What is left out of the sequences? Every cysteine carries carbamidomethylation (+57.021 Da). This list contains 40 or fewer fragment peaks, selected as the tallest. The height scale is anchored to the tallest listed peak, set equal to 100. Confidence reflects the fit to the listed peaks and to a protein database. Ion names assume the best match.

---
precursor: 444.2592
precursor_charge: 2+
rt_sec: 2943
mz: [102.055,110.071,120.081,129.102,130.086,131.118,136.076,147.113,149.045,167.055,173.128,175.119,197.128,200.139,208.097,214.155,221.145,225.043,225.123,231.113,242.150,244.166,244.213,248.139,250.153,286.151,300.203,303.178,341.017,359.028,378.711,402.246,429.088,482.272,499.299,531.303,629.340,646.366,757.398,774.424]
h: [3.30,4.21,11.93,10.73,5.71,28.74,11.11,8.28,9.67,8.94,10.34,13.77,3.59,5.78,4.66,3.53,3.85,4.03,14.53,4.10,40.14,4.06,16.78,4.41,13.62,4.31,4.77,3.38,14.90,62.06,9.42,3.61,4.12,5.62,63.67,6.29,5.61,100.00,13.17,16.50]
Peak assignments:
- y(1) +R, 175.119
- y(2) +Q, 303.178
- y(3) +V, 402.246
- y(4) +P, 499.299
- y(4)²⁺, 250.153
- y(5) +F, 646.366
- y(6) +Q, 774.424
- b(2) +IQ, 242.150
- y(2)-NH3, 286.151
- y(4)-NH3, 482.272
- y(5)-NH3, 629.340
- y(6)-NH3, 757.398
- b(2)-NH3, 225.123
- a(2), 214.155
- internal PV, 197.128
- imm(F), 120.081
Suggested sequence: IQFPVQR (confidence 99%)
Modified residues: none
Elemental formula: C41H66N12O10
Matched intensity: 56%
Backbone bonds with an ion: 6 of 6
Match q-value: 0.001
Measured neutral mass: 886.504 Da
Residues whose order the peaks leave open: none

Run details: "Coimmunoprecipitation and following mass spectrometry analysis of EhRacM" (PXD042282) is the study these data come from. Species: Entamoeba histolytica HM-1:IMSS. Recorded for this sample: strain: HM-1:IMSS; material: trophozoites; genotype: empty vector (pEhEx-HA mock); treatment: DSP crosslinking; medium: BIS medium; extract: anti-HA co-immunoprecipitation eluate. Enzyme used for proteolysis: trypsin. The experiment used Orbitrap Fusion Lumos as its mass spectrometer.